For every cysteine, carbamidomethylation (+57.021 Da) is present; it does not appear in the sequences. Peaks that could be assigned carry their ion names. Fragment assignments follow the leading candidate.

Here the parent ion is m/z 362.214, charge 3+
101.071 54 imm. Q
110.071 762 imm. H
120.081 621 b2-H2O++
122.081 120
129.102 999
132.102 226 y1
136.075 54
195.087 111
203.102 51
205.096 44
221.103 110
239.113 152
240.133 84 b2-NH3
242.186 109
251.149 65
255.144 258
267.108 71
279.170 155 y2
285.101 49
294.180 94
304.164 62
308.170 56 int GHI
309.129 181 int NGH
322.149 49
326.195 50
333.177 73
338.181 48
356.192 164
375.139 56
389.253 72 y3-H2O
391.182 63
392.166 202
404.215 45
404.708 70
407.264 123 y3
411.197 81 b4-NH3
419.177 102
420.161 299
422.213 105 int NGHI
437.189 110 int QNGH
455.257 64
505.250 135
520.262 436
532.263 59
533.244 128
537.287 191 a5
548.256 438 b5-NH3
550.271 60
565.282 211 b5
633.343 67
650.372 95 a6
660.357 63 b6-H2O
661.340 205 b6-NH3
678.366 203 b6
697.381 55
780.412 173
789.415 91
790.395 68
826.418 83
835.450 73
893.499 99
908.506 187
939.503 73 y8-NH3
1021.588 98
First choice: KQNGHIKFL
Estimated confidence: 99%
Calculated monoisotopic mass: 1083.6189 Da
Bonds covered: 4 of 8
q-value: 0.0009
Neutral mass: 1083.620 Da

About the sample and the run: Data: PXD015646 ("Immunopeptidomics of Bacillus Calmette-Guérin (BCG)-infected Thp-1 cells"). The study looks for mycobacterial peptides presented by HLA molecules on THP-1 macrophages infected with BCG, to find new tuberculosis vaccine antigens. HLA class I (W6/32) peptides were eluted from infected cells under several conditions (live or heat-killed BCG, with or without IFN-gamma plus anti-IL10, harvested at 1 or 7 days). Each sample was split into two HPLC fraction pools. Recorded for this sample: organism: Homo sapiens infected with Mycobacterium bovis BCG; strain: THP-1; material: macrophage-like cells (PMA-differentiated); treatment: infection with BCG-GFP; extract: HLA class I-bound peptides (W6/32 immunoprecipitation); fraction: pooled odd HPLC fractions. Protease digestion: not performed. MS/MS acquired on Orbitrap Fusion Lumos.